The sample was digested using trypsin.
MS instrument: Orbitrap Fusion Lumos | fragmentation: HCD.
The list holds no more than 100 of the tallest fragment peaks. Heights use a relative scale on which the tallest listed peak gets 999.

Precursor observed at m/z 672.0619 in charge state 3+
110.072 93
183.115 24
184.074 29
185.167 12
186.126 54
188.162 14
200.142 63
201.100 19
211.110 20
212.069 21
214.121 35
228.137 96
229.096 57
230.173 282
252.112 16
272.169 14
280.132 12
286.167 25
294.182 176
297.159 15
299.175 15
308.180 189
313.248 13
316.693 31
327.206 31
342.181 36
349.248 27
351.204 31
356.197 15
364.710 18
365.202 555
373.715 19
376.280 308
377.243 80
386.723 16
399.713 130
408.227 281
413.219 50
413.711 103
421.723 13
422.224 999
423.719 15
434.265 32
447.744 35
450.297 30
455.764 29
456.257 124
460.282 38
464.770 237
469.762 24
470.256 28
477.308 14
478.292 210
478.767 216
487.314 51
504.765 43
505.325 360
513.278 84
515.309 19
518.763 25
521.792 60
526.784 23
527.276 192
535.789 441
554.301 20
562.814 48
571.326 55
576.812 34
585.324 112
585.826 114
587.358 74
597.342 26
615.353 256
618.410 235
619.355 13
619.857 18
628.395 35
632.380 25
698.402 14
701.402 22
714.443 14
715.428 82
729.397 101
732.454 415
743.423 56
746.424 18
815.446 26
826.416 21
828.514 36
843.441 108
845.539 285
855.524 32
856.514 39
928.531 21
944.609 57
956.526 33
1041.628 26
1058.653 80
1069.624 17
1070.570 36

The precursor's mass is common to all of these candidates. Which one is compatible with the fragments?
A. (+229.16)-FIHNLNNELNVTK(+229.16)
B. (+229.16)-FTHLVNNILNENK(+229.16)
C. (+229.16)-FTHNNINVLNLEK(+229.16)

(+229.16)-FTHNNINVLNLEK(+229.16), option C. b and y ions that find a matching peak: 2 for A, 7 for B and 20 for C.

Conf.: very strong
Annotation: Imm-H = 110.072, internal NV-CO = 186.126, internal NI-CO = 200.142, internal NN-CO = 201.100, internal NV = 214.121, internal NI = 228.137, internal NN = 229.096, intact tag = 230.173, internal HN = 252.112, b3-H2O 2+ = 299.175, b3 2+ = 308.180, internal INV = 327.206, internal NNI = 342.181, a1 = 349.248, b4-H2O 2+ = 356.197, b4 2+ = 365.202, y1 = 376.280, b1 = 377.243, b5-H2O 2+ = 413.219, b5-NH3 2+ = 413.711, b5 2+ = 422.224, a2 = 450.297, b2-H2O = 460.282, b6-H2O 2+ = 469.762, b6-NH3 2+ = 470.256, b2 = 478.292, b6 2+ = 478.767, y2-H2O = 487.314, y2 = 505.325, b7-H2O 2+ = 526.784, b7-NH3 2+ = 527.276, b7 2+ = 535.789, b8-NH3 2+ = 576.812, b8 2+ = 585.324, b8 2+ iso1 = 585.826, a3 = 587.358, b3-H2O = 597.342, b3 = 615.353, y3 = 618.410, a4 = 701.402, y4-H2O = 714.443, y4-NH3 = 715.428, b4 = 729.397, y4 = 732.454, b11-H2O 2+ = 746.424, a5 = 815.446, b5-NH3 = 826.416, y5-NH3 = 828.514, b5 = 843.441, y5 = 845.539, a6 = 928.531, y6 = 944.609, b6 = 956.526, y7-NH3 = 1041.628, y7 = 1058.653, b7 = 1070.570